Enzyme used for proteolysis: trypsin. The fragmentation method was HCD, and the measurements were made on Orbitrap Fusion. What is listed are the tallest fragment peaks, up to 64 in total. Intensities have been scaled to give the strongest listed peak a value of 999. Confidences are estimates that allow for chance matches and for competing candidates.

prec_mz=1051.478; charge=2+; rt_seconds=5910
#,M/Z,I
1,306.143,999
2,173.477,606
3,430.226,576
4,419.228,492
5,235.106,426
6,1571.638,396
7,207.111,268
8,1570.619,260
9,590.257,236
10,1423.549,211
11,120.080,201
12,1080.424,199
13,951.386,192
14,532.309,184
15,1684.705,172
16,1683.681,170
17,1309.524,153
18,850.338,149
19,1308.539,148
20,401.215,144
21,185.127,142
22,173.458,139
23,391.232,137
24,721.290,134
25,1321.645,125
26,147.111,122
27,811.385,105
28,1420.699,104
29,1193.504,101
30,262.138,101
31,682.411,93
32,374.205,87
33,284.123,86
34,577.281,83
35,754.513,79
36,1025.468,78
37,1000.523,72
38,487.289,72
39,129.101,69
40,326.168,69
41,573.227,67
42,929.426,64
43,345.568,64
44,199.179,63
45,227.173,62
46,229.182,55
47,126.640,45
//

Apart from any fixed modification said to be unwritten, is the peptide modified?
Yes, namely carbamidomethylation on C14.

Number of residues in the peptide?
It contains 18 residues.

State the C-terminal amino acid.
That is lysine (K).

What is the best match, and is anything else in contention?
SFALLFDDIETEMC[Carbamidomethyl]PADK, probability 99%

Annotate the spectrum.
{"imm. F": 120.080, "y1-H2O": 129.101, "y1": 147.111, "internal AL": 185.127, "internal LL-CO": 199.179, "a2": 207.111, "internal LL": 227.173, "b2": 235.106, "y2": 262.138, "internal PAD": 284.123, "b3": 306.143, "a4": 391.232, "b4-H2O": 401.215, "b4": 419.228, "y4": 430.226, "b5": 532.309, "y5-NH3": 573.227, "y5": 590.257, "y6": 721.290, "y7": 850.338, "y8": 951.386, "y9": 1080.424, "y10": 1193.504, "y11": 1308.539, "y12": 1423.549, "y13": 1570.619, "y14": 1683.681}

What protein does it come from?
protein O-GlcNAcase (ROHU_036697, A0A498MT67), residues 1125 to 1142; the same sequence is also encoded elsewhere (other genes: 1).

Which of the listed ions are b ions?
b2, b3, b4 and b5.

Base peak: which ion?
Peak at m/z 306.143, assigned b3: the first 3 residues (SFA), charge 1+.